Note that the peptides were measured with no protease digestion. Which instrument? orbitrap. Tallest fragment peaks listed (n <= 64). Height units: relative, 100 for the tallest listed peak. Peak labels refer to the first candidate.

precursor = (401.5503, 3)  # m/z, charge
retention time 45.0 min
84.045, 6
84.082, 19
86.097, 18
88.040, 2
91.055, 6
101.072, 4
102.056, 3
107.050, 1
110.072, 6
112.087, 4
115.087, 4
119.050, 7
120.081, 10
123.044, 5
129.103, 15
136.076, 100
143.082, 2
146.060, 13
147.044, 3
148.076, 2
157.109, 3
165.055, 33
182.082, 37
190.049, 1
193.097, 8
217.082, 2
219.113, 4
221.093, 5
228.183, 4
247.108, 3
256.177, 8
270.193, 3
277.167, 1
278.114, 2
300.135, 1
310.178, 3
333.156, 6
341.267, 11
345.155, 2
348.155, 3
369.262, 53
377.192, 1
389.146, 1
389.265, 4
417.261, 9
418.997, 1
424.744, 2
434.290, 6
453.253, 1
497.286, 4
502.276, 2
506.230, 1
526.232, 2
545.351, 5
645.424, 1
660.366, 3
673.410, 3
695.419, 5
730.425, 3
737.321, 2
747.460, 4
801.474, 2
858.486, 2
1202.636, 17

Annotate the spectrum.
182.082 is y1+; 270.193 is b2+; 417.261 is b3+; 545.351 is b4+; 673.410 is b5+; 730.425 is b6+; 502.276 is b9-H2O++; 389.265 is a3+; 1202.636 is p+; 278.114 is internal-GYG; 84.045 is immonium Q-NH3; 84.082 is immonium K-NH3; 86.097 is immonium L/I; 101.072 is immonium Q; 112.087 is immonium R-NH3; 120.081 is immonium F; 136.076 is immonium Y

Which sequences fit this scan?
RIFKQGYGAY (almost certain)

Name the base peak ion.
The ion observed at m/z 136.076 is immonium Y. It represents the immonium ion of tyrosine.